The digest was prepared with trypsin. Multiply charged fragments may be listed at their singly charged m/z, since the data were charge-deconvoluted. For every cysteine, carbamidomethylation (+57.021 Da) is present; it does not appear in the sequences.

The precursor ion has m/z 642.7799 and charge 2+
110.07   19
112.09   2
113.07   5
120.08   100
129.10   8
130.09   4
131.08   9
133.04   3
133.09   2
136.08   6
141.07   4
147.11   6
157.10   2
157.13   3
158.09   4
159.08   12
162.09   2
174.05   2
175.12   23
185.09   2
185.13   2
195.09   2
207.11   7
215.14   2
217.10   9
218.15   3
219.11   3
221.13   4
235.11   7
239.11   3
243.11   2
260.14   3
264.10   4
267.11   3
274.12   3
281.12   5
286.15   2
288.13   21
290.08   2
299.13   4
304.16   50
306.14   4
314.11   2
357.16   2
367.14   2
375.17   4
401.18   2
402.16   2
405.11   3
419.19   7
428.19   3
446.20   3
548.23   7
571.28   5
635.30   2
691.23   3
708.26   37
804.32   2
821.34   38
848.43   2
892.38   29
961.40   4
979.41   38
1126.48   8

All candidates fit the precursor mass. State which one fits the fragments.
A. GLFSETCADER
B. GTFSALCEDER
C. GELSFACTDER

Best fit: B
b and y ions matched in the spectrum: 4 for A, 11 for B and 3 for C.

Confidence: 99%
Peak annotations: 112.09 -> R-NH3 immonium, 120.08 -> F immonium, 131.08 -> a2, 133.04 -> C(cam) immonium, 141.07 -> b2-H2O, 157.13 -> int. AL-CO, 158.09 -> y1-NH3, 159.08 -> b2, 175.12 -> y1, 185.13 -> int. AL, 207.11 -> int. FS-CO, 217.10 -> int. FS-H2O, 235.11 -> int. FS, 274.12 -> int. LC, 286.15 -> y2-H2O, 288.13 -> b3-H2O, 290.08 -> int. CE, 304.16 -> y2, 306.14 -> b3, 375.17 -> b4-H2O, 401.18 -> y3-H2O, 402.16 -> y3-NH3, 405.11 -> int. CED, 419.19 -> y3, 446.20 -> b5-H2O, 548.23 -> y4, 691.23 -> y5-NH3, 708.26 -> y5, 804.32 -> y6-NH3, 821.34 -> y6, 892.38 -> y7, 961.40 -> y8-H2O, 979.41 -> y8, 1126.48 -> y9